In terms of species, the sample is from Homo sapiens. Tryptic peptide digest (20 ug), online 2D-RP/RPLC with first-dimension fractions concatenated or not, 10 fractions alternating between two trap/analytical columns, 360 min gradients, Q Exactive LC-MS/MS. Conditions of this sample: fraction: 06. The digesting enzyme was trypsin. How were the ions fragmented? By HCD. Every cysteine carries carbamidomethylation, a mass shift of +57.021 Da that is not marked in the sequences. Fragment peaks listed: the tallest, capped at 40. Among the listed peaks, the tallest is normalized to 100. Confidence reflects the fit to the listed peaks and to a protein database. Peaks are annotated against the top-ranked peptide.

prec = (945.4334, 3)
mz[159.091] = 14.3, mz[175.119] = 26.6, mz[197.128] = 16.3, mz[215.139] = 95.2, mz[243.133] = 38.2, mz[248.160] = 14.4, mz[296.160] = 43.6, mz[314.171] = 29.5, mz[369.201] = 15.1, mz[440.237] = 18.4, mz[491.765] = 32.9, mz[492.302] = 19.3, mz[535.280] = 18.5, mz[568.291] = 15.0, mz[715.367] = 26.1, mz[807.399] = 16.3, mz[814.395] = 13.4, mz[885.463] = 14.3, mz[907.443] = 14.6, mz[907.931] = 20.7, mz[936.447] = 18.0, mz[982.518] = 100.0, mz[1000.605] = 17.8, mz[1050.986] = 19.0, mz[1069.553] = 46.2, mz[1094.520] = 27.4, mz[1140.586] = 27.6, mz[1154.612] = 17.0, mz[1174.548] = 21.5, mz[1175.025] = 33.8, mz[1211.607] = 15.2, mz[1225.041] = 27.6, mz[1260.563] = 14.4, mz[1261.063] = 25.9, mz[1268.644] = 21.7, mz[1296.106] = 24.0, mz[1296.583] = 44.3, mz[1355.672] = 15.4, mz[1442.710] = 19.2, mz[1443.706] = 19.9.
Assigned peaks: {"y(1) +R": 175.119, "y(3) +GH": 369.201, "y(4) +A": 440.237, "y(5) +Q": 568.291, "y(6) +F": 715.367, "y(8) +GL": 885.463, "y(9) +P": 982.518, "y(9) 2+": 491.765, "y(10) +S": 1069.553, "y(10) 2+": 535.280, "y(11) +A": 1140.586, "y(12) +A": 1211.607, "y(13) +G": 1268.644, "y(14) +S": 1355.672, "y(15) +S": 1442.710, "y(17) 2+ +GQ": 814.395, "y(18) 2+ +W": 907.443, "y(21) 2+ +GTE": 1050.986, "y(22) 2+ +S": 1094.520, "y(23) 2+ +C": 1174.548, "y(24) 2+ +T": 1225.041, "y(25) 2+ +A": 1260.563, "y(26) 2+ +A": 1296.106, "b(2) +EI": 243.133, "b(3) +A": 314.171, "b(3)-H2O": 296.160, "a(2)": 215.139, "Imm-W": 159.091, "y(25) 2+ isotope": 1261.063, "y(15) isotope": 1443.706}
Potential peptides:
1. EIAATCSGTEWGQSSGAASPGLFQAGHR at M+1 - 85%
Bond coverage: 21 of 27 | Protein's organism: Homo sapiens | Observed mass: 2833.278 Da (M+1 peak)